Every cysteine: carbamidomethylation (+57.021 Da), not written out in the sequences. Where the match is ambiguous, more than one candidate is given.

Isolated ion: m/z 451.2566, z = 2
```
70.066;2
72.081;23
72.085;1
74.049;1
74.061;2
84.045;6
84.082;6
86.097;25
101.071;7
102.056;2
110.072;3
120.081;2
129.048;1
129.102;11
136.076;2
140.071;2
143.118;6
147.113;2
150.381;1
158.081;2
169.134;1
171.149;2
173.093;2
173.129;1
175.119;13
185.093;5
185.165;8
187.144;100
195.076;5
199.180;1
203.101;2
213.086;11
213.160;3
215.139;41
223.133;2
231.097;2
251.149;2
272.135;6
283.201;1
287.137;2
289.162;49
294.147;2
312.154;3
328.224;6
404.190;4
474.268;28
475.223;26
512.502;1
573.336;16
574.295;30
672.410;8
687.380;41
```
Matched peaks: y1+ = 175.12 | y2+ = 289.16 | y3+ = 404.19 | y4+ = 475.22 | y5+ = 574.30 | y6+ = 687.38 | b2+ = 215.14 | b3+ = 328.22 | y2-NH3+ = 272.14 | a1+ = 74.06 | a2+ = 187.14 | internal LV-CO = 185.17 | internal LV = 213.16 | imm(V) = 72.08 | imm(L/I) = 86.10
Peptide call: TLLVADNR
Estimated probability: 99%
Other candidates: n/a
Modifications: none
Elemental formula: C38H68N12O13
Calculated mass: 900.5029 Da
Precursor error: -4.7 ppm
Explained intensity: 71%
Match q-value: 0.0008
Protein: 40S ribosomal protein S16 (BJF96_g1881, A0A2J8CCU4)
Residues: 115-122
Organism: Verticillium dahliae
Neutral mass: 900.499 Da

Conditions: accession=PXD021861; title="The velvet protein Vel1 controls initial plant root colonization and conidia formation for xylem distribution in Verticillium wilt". The analysed material came from Verticillium dahliae JR2. Conditions of this sample: strain: JR2; material: mycelium; medium: potato dextrose medium; time: 72 h growth; extract: GFP-Trap affinity pull-down. The protein sample was treated with trypsin for digestion. The peptides were measured on Q Exactive HF. The peak lists were processed by MaxQuant, which moves fragments of known charge to their 1+ m/z.